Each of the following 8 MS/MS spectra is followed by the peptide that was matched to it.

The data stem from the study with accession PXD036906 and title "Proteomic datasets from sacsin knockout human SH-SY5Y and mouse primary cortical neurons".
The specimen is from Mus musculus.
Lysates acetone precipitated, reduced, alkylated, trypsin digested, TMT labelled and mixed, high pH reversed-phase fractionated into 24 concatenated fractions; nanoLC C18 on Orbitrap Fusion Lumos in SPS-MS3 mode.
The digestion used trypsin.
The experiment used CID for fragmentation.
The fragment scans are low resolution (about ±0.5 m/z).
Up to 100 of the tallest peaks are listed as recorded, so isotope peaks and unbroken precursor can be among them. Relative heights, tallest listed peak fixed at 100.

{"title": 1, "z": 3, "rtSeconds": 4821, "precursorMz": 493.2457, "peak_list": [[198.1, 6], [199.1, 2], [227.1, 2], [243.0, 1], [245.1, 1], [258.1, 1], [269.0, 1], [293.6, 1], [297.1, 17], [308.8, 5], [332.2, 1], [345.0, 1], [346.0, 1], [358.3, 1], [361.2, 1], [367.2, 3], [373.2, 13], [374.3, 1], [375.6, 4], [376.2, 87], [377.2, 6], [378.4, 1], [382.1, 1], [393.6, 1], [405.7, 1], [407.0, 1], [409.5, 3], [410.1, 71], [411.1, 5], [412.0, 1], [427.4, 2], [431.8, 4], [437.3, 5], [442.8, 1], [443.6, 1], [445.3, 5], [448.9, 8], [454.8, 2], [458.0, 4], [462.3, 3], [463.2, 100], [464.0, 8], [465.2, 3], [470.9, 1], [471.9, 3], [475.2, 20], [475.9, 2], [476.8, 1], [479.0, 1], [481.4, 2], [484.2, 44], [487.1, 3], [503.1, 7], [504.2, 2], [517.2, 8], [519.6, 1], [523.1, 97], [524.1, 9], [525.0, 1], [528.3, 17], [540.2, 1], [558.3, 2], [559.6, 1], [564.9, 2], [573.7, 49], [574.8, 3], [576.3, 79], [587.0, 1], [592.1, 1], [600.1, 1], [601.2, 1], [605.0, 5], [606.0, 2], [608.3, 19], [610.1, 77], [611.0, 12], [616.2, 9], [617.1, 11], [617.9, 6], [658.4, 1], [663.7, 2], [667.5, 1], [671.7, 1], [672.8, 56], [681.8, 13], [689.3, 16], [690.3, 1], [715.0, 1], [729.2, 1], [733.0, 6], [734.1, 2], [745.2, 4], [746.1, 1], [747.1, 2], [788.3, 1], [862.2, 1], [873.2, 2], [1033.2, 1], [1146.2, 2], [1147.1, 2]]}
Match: [+229.1629]-MAALEQC[+57.0215]LSEP, 90%
Molecular formula: C59[13C]4H105N14[15N]O21S2
Calculated mass: 1476.7155 Da
Precursor error: -0.2 ppm
Bond coverage: 8 of 10
Species: Mus musculus
Peak assignments: 373.2 -> b5++ | 437.3 -> b6++ | 475.2 -> a3 | 503.1 -> b3 | 504.2 -> b3 isotope | 517.2 -> b7++ | 573.7 -> b8++ | 605.0 -> y5 | 606.0 -> y5 isotope | 608.3 -> b9-H2O++ | 616.2 -> b4 | 617.1 -> b9++ | 672.8 -> b10-H2O++ | 681.8 -> b10++ | 745.2 -> b5 | 746.1 -> b5 isotope

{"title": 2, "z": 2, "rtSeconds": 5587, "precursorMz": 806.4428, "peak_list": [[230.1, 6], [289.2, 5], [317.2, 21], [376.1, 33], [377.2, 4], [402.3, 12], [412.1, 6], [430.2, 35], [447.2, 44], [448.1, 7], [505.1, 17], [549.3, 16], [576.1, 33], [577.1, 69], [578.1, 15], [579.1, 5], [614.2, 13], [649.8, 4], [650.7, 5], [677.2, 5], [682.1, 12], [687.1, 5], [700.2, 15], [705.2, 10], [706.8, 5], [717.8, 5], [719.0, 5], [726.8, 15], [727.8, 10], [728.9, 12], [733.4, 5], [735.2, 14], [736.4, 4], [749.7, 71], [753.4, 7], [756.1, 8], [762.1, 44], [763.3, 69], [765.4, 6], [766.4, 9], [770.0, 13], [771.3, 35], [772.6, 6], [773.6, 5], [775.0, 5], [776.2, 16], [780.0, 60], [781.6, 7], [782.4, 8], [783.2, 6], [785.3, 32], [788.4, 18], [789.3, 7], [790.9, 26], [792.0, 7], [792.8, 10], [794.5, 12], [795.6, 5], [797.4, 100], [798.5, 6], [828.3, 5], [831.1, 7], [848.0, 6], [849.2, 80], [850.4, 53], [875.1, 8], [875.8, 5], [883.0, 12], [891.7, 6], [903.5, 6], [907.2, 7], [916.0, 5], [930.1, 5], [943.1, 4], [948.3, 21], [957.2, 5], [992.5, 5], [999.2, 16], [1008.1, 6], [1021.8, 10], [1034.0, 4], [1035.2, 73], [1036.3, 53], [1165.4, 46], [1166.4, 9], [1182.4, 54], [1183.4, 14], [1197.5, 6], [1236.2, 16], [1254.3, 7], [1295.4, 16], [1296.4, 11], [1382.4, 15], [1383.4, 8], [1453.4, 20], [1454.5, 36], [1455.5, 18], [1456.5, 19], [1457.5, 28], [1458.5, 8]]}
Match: [+229.1629]-SLFWSGEEAK[+229.1629], 99%
Molecular formula: C69[13C]8H116N14[15N]2O21
Calculated mass: 1610.8710 Da
Precursor error: +0.0 ppm
Bond coverage: 9 of 9
Species: Mus musculus
Peak assignments: 317.2 -> b1 | 376.1 -> y1 | 377.2 -> y1 isotope | 402.3 -> a2 | 412.1 -> b2-H2O | 430.2 -> b2 | 447.2 -> y2 | 448.1 -> y2 isotope | 549.3 -> a3 | 576.1 -> y3 | 577.1 -> b3 | 578.1 -> b3 isotope | 705.2 -> y4 | 735.2 -> a4 | 762.1 -> y5 | 763.3 -> b4 | 797.4 -> p-H2O++ | 849.2 -> y6 | 850.4 -> b5 | 907.2 -> b6 | 1035.2 -> y7 | 1165.4 -> b8 | 1166.4 -> b8 isotope | 1182.4 -> y8 | 1183.4 -> y8 isotope | 1236.2 -> b9 | 1295.4 -> y9 | 1296.4 -> y9 isotope

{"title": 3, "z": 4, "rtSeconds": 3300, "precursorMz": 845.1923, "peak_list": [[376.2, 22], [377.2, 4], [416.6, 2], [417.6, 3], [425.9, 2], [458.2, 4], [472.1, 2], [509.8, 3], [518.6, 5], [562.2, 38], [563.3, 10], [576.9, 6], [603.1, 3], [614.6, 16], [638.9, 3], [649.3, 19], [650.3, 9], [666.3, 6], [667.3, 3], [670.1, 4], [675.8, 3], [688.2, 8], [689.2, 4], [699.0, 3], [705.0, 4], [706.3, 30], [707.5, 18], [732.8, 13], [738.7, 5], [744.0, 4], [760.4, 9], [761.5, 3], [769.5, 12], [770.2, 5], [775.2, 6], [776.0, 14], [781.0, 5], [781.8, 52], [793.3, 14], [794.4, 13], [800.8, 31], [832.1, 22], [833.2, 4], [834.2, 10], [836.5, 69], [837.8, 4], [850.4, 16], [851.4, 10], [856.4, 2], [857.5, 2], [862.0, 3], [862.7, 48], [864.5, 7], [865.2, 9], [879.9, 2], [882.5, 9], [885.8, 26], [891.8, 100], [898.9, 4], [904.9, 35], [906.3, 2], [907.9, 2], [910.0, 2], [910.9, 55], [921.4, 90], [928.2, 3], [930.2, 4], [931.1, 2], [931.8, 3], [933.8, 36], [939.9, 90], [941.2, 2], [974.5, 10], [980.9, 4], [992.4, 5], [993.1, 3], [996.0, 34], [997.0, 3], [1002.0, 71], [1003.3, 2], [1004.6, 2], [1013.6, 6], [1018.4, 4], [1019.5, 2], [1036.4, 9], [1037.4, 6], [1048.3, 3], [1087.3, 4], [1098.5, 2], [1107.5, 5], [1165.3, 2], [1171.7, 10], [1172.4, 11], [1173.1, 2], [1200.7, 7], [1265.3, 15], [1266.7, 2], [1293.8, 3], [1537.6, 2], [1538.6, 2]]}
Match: [+229.1629]-VEAHPENNRPIIQIPSSTEGEGSGSWK[+229.1629], 99%
Molecular formula: C141[13C]8H235N39[15N]2O48
Calculated mass: 3376.7417 Da
Precursor error: -0.5 ppm
Bond coverage: 10 of 26
Species: Mus musculus
Peak assignments: 376.2 -> y1 | 377.2 -> y1 isotope | 458.2 -> b2 | 562.2 -> y2 | 563.3 -> y2 isotope | 614.6 -> b14+++ | 649.3 -> y3 | 650.3 -> y3 isotope | 666.3 -> b4 | 667.3 -> b4 isotope | 706.3 -> y4 | 760.4 -> y13-H2O++ | 769.5 -> y13++ | 793.3 -> y5 | 800.8 -> b12++ or b20+++ | 850.4 -> y6 | 851.4 -> y6 isotope | 862.7 -> b22+++ | 904.9 -> y23+++ | 921.4 -> b14++ | 1018.4 -> y8-H2O | 1019.5 -> y8-H2O isotope | 1036.4 -> y8 | 1037.4 -> y8 isotope | 1171.7 -> b19++ | 1537.6 -> y13 | 1538.6 -> y13 isotope

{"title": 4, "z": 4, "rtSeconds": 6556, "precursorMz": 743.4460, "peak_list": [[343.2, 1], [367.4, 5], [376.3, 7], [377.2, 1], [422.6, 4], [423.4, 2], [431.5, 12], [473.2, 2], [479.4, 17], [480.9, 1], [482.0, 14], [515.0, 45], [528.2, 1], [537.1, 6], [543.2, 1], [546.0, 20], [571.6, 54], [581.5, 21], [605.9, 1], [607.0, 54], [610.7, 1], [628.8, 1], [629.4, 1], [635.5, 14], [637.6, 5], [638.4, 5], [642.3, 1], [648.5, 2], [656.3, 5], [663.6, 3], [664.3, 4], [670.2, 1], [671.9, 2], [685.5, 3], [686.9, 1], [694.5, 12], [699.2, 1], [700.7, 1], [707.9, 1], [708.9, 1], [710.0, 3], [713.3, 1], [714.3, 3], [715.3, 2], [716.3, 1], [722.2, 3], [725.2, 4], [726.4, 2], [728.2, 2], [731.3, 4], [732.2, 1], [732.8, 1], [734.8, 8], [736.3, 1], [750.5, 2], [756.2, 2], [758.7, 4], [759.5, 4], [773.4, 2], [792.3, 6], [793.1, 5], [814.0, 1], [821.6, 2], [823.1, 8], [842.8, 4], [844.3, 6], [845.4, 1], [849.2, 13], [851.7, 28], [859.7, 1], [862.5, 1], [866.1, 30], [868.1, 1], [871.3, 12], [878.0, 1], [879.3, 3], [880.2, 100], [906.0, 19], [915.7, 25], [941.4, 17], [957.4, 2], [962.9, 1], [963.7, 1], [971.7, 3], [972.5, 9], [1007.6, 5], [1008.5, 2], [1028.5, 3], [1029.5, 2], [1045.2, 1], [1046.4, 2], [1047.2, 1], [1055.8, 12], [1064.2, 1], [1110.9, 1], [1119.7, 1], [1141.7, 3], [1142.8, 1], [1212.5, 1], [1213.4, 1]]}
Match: [+229.1629]-MADAIILAIAGGQELLAQTQK[+229.1629]K[+229.1629], 99%
Molecular formula: C124[13C]12H235N30[15N]3O37S
Calculated mass: 2969.7556 Da
Precursor error: -0.2 ppm
Bond coverage: 15 of 21
Species: Mus musculus
Peak assignments: 367.4 -> y2++ | 376.3 -> y1 | 377.2 -> y1 isotope | 431.5 -> y3++ | 479.4 -> b7++ | 482.0 -> y4++ | 515.0 -> b8++ | 546.0 -> y5++ | 571.6 -> b9++ | 607.0 -> b10++ | 635.5 -> b11++ | 694.5 -> y8++ | 731.3 -> b5 | 732.2 -> b5 isotope | 823.1 -> y10++ | 849.2 -> b15++ | 851.7 -> y11++ | 880.2 -> y12++ | 906.0 -> b16++ | 915.7 -> y13++ | 941.4 -> b17++ | 972.5 -> y14++ | 1007.6 -> y15++ | 1028.5 -> b8 | 1029.5 -> b8 isotope | 1055.8 -> b19++ | 1141.7 -> b9 | 1142.8 -> b9 isotope

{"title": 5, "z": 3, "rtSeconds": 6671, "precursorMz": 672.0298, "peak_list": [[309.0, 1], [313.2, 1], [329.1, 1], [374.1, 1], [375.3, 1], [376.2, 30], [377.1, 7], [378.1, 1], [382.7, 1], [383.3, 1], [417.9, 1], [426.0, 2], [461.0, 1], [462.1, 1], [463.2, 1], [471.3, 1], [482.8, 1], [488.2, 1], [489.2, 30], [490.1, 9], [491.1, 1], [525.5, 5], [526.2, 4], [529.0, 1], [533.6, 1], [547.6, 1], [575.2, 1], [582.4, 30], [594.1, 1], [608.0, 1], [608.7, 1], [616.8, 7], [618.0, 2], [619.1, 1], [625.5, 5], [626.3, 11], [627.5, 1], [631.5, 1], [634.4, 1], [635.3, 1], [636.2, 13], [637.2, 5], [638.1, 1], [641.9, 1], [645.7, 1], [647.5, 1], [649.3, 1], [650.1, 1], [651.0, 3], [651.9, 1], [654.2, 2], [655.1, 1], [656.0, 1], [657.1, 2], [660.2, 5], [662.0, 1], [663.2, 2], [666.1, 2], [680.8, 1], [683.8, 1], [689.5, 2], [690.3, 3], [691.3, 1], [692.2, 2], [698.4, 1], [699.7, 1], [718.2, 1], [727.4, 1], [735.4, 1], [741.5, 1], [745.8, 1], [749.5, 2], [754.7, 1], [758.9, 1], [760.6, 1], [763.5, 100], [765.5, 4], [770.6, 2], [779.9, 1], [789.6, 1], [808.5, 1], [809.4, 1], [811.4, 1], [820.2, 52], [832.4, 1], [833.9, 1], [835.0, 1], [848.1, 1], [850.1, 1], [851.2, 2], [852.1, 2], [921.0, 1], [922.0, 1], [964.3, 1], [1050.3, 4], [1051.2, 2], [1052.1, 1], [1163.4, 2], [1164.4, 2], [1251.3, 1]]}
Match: [+229.1629]-EC[+57.0215]MTVAEISQFLK[+229.1629], 99%
Molecular formula: C83[13C]8H150N18[15N]2O26S2
Calculated mass: 2013.0681 Da
Precursor error: -0.2 ppm
Bond coverage: 6 of 12
Species: Mus musculus
Peak assignments: 376.2 -> y1 | 377.1 -> y1 isotope | 489.2 -> y2 | 490.1 -> y2 isotope | 525.5 -> b7++ | 582.4 -> b8++ or y8++ | 616.8 -> b9-H2O++ | 626.3 -> b9++ | 636.2 -> y3 | 637.2 -> y3 isotope | 666.1 -> p-H2O+++ | 763.5 -> b11++ | 820.2 -> b12++ | 851.2 -> y5 | 1050.3 -> b7 | 1051.2 -> b7 isotope

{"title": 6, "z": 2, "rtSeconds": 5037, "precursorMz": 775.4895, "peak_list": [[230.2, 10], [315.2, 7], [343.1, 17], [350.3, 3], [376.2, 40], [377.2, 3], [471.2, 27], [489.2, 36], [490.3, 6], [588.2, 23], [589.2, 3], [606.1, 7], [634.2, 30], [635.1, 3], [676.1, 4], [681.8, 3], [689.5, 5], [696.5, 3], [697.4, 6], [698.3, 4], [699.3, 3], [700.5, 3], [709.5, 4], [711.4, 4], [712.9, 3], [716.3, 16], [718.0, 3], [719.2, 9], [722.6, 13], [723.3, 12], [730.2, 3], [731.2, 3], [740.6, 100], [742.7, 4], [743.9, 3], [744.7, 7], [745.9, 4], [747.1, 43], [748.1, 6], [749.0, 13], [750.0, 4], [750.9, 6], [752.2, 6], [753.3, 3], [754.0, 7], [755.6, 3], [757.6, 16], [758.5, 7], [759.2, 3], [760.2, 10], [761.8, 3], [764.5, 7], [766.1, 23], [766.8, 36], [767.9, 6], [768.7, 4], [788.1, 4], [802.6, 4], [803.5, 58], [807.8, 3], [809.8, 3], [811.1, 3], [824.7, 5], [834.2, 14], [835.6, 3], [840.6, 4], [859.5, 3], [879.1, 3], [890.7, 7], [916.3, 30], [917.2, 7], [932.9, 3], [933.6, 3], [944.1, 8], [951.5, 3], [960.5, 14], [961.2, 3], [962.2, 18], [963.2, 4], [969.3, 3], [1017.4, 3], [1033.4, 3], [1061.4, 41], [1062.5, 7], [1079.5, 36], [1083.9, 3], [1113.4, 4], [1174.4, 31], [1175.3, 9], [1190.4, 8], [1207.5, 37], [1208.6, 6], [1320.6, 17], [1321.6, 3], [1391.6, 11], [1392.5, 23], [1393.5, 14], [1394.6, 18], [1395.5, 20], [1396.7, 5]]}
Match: [+229.1629]-LQYLSQVLK[+229.1629], 99%
Molecular formula: C67[13C]8H126N14[15N]2O18
Calculated mass: 1548.9645 Da
Precursor error: -0.0 ppm
Bond coverage: 8 of 8
Species: Mus musculus
Peak assignments: 315.2 -> a1 | 343.1 -> b1 | 376.2 -> y1 | 377.2 -> y1 isotope | 471.2 -> b2 | 489.2 -> y2 | 490.3 -> y2 isotope | 588.2 -> y3 | 589.2 -> y3 isotope | 606.1 -> a3 | 634.2 -> b3 | 635.1 -> b3 isotope | 716.3 -> y4 | 730.2 -> b4-NH3 | 747.1 -> b4 | 748.1 -> b4 isotope | 766.1 -> p-H2O++ | 803.5 -> y5 | 834.2 -> b5 | 916.3 -> y6 | 917.2 -> y6 isotope | 962.2 -> b6 | 963.2 -> b6 isotope | 1061.4 -> b7 | 1079.5 -> y7 | 1174.4 -> b8 | 1175.3 -> b8 isotope | 1190.4 -> y8-NH3 | 1207.5 -> y8 | 1208.6 -> y8 isotope

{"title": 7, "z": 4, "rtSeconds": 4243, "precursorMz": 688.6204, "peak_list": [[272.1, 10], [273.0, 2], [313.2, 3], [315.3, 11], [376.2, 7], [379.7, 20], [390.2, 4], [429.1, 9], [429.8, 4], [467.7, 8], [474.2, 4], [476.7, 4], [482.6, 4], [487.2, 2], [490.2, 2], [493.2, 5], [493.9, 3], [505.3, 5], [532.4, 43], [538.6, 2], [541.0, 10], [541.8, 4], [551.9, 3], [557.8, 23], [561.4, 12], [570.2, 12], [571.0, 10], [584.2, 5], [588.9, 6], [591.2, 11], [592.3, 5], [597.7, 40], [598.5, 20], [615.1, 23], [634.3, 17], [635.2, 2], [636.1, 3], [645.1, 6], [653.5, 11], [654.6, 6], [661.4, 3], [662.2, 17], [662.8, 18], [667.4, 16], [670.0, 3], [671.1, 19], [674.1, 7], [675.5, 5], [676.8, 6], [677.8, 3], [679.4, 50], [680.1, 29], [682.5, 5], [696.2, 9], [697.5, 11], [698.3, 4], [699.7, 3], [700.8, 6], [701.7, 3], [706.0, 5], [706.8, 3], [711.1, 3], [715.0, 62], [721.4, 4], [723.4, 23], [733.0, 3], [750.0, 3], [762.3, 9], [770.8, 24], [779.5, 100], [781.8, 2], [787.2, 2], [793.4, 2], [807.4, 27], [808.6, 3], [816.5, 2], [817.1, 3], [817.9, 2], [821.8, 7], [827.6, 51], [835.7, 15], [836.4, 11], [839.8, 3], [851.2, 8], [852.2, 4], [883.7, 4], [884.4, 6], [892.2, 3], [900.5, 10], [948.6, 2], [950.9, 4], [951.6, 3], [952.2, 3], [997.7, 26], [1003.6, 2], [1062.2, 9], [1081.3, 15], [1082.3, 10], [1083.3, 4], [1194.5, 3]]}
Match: [+229.1629]-LFTPYTEIEAENEQVEK[+229.1629]PR, 99%
Molecular formula: C118[13C]8H197N27[15N]2O39
Calculated mass: 2750.4533 Da
Precursor error: -0.3 ppm
Bond coverage: 11 of 18
Species: Mus musculus
Peak assignments: 272.1 -> y2 | 315.3 -> a1 or y3++ | 379.7 -> y4++ | 490.2 -> b2 | 557.8 -> y12+++ or y7++ | 591.2 -> b3 | 592.3 -> b3 isotope | 615.1 -> y8++ | 653.5 -> b9-H2O++ | 662.8 -> b9++ | 679.4 -> y9++ | 715.0 -> y10++ | 762.3 -> b11++ | 779.5 -> y11++ | 836.4 -> y12++ | 900.5 -> y13++ | 997.7 -> b15++ | 1062.2 -> b16++ | 1081.3 -> y16++

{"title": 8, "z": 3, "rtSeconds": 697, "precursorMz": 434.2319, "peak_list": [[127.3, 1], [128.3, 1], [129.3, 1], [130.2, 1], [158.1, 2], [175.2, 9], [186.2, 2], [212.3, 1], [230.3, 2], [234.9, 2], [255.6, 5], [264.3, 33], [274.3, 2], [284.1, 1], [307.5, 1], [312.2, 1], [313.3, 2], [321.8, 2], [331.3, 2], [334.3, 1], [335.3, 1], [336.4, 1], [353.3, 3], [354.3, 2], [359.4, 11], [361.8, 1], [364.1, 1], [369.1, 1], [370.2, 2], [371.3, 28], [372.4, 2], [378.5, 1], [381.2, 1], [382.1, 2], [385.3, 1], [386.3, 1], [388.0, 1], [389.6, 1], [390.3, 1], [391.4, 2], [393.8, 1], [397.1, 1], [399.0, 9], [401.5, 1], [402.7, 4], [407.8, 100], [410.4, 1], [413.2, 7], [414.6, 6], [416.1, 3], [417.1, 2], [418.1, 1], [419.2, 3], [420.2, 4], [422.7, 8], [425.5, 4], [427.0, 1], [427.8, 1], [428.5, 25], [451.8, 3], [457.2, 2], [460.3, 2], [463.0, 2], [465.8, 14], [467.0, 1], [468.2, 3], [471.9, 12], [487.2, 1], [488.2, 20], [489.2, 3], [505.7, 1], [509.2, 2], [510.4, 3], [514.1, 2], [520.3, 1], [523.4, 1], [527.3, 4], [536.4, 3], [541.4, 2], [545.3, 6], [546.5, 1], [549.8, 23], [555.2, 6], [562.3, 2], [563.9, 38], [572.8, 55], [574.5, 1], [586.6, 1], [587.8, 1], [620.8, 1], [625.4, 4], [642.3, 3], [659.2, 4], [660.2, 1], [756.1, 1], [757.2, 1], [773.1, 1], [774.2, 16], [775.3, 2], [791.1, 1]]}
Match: [+229.1629]-EEGNDRPVR, 99%
Molecular formula: C50[13C]4H90N17[15N]O19
Calculated mass: 1299.6734 Da
Precursor error: +0.3 ppm
Bond coverage: 8 of 8
Species: Mus musculus
Peak assignments: 158.1 -> y1-NH3 | 175.2 -> y1 | 264.3 -> y4++ | 274.3 -> y2 | 353.3 -> y3-H2O | 359.4 -> b1 | 371.3 -> y3 | 372.4 -> y3 isotope | 428.5 -> p-H2O+++ | 460.3 -> a2 | 465.8 -> b6++ | 471.9 -> y8++ | 488.2 -> b2 | 489.2 -> b2 isotope | 545.3 -> b3 | 546.5 -> b3 isotope | 563.9 -> b8++ | 659.2 -> b4 | 660.2 -> b4 isotope | 774.2 -> b5 | 775.3 -> b5 isotope